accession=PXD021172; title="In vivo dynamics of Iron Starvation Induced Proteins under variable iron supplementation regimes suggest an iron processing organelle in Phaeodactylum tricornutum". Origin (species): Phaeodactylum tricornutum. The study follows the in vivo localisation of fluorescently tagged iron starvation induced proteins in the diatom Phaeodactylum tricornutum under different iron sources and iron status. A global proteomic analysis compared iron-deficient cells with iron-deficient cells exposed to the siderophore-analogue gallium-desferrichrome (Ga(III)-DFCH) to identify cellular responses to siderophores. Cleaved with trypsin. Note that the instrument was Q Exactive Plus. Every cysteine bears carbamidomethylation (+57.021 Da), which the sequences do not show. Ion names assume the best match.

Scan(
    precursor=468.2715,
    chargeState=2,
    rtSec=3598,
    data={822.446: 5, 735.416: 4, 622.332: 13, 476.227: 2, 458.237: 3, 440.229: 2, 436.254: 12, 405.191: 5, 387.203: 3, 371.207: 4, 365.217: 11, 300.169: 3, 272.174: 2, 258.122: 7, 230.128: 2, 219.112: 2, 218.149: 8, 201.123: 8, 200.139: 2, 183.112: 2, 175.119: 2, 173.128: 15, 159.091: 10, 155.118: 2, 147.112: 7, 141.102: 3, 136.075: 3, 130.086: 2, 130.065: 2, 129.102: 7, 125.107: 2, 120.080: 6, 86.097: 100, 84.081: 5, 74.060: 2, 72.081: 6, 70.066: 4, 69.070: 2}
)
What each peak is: 147.112 is y1 | 218.149 is y2 | 365.217 is y3 | 436.254 is y4 | 622.332 is y5 | 735.416 is y6 | 822.446 is y7 | 201.123 is b2 | 129.102 is y1-H2O | 130.086 is y1-NH3 | 200.139 is y2-H2O | 183.112 is b2-H2O | 173.128 is a2 | 219.112 is internal AF | 230.128 is internal WA-CO | 258.122 is internal WA | 272.174 is internal IW-CO | 300.169 is internal IW | 371.207 is internal IWA | 387.203 is internal SIW | 405.191 is internal WAF | 458.237 is internal SIWA | 476.227 is internal WAFA | 84.081 is immonium K-NH3 | 86.097 is immonium L/I | 120.080 is immonium F | 159.091 is immonium W
Proposed peptides:
1) LSIWAFAK (firm)
Calculated monoisotopic mass: 934.5276 Da; Precursor error: +0.9 ppm; Bonds covered: 7 of 7; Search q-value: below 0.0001; Observed mass: 934.528 Da; Order not shown by the fragments: none